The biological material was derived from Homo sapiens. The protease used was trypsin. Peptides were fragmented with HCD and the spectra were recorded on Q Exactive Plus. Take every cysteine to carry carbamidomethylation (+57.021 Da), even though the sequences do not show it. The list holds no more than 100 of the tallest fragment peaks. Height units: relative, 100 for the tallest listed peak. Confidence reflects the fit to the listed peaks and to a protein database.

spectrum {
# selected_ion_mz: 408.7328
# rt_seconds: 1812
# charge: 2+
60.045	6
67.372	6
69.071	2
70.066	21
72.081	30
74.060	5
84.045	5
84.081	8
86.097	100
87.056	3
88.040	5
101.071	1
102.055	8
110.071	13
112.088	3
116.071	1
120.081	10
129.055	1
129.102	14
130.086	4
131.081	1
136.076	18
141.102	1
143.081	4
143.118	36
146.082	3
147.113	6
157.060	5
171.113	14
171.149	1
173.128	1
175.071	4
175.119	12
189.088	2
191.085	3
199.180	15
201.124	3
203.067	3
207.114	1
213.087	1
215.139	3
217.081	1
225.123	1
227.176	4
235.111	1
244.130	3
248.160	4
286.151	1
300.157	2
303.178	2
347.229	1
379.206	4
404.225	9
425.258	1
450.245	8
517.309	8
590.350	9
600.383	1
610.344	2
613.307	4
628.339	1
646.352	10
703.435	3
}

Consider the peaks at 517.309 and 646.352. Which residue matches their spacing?
A difference of 129.043 is observed; it matches glutamate (E), residue mass 129.043.

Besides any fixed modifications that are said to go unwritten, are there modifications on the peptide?
Modifications to report: none.

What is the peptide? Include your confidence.
GLELTQR
Confidence: confident

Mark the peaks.
175.119 is y1; 303.178 is y2; 404.225 is y3; 517.309 is y4; 646.352 is y5; 171.113 is b2; 300.157 is b3; 286.151 is y2-17; 628.339 is y5-18; 143.118 is a2; 215.139 is int. LT; 74.060 is imm. T; 84.045 is imm. E-18; 86.097 is imm. L/I; 101.071 is imm. Q; 102.055 is imm. E; 112.088 is imm. R-17

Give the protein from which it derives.
Formin-like protein 1 (FMNL1, O95466), residues 925 to 931.

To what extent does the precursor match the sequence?
Theoretical m/z = 408.7323, thus error = +1.1 ppm.

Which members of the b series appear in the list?
b2 and b3.

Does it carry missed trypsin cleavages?
There are none.